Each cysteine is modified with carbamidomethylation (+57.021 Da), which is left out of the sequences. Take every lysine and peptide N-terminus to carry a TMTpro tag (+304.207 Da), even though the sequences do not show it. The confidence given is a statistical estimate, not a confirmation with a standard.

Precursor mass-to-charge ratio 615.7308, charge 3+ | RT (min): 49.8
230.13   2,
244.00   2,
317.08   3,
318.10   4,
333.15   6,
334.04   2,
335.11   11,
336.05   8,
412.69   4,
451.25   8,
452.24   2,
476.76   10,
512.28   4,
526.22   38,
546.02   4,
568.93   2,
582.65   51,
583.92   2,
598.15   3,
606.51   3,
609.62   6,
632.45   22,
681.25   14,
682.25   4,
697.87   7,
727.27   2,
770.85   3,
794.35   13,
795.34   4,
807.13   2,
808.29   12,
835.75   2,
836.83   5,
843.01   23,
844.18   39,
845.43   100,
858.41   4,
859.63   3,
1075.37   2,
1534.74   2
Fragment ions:
451.25,y1
681.25,y3
794.35,y4
412.69,b2++
476.76,b3++
526.22,b4++
582.65,b5++
632.45,b6++
697.87,b7++
609.62,prec-H2O+++
452.24,y1 M+1
682.25,y3 M+1
795.34,y4 M+1
Interpretation: SKQVIVMK
Est. probability: 0.99
Mods: only the fixed ones
Chemical formula: C65[13C]21H152N14[15N]6O20S
Calculated mass: 1844.1739 Da
Intensity explained: 42%
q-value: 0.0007
Protein match: NAD(P) transhydrogenase, mitochondrial (NNT, Q13423)
Protein positions: 1035-1042
Protein's organism: Homo sapiens

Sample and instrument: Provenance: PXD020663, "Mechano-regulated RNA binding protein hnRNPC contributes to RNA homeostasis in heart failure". The sample was taken from Homo sapiens. The digesting enzyme was trypsin. Recorded with CID fragmentation (instrument: Orbitrap Fusion Lumos). Fragment m/z values are accurate only to about 0.5.